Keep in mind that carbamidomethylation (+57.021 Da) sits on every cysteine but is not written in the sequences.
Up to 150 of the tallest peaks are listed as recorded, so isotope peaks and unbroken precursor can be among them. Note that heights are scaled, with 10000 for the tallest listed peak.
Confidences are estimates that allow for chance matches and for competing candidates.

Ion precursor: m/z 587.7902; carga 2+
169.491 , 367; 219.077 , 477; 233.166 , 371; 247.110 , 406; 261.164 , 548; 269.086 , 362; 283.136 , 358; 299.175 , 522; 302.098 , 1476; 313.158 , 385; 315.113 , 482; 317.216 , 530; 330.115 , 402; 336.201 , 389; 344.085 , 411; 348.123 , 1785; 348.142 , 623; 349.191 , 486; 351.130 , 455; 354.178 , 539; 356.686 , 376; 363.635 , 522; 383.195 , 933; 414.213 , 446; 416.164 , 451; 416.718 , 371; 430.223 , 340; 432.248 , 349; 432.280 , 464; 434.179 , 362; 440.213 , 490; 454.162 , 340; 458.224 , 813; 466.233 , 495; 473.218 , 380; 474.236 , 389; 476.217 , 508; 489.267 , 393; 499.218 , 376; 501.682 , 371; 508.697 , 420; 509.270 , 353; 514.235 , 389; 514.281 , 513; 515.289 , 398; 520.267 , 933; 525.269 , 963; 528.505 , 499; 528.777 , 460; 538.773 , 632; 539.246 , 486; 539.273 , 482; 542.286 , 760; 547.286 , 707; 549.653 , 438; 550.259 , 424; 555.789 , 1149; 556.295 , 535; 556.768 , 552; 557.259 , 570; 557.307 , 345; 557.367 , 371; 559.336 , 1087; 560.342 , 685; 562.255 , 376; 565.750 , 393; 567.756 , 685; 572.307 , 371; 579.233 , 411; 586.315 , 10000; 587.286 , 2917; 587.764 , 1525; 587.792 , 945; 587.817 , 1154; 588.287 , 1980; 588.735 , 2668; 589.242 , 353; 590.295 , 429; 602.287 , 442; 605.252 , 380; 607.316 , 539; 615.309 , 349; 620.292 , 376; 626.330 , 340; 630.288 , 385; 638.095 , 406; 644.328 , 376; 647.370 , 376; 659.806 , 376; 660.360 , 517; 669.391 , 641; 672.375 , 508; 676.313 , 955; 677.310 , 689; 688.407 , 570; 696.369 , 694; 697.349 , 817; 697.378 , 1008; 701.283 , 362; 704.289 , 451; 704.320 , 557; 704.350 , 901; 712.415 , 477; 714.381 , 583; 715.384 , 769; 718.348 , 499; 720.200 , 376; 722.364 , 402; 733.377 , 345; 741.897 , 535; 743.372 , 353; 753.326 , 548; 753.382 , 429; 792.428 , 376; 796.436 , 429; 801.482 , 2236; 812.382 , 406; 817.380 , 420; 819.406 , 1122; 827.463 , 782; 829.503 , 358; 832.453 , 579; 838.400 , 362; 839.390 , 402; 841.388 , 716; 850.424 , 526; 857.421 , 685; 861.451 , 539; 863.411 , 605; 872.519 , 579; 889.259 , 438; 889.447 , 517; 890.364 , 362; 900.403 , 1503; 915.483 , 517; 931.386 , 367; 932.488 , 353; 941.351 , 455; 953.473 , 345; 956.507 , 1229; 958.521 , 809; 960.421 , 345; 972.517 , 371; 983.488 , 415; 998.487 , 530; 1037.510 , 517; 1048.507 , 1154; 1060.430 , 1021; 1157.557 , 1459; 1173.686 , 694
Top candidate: QNLTAPATMID
How sure: possible, 40%
Competing matches: other, possible, 60%
Peaks accounted for: 440.21 is b4-NH3, 550.26 is y5, 587.79 is precursor²⁺, 607.32 is b6-H2O, 696.37 is b7, 718.35 is y7, 819.41 is y8, 932.49 is y9

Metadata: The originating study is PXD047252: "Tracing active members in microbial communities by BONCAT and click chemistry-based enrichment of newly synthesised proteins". The study covers Saccharomyces cerevisiae and Escherichia coli str. K-12 substr. W3110. The sample: extract: newly synthesised protein eluate (amino acid-blocked streptavidin beads). Digest: trypsin. Source instrument: Bruker Daltonics timsTOF series.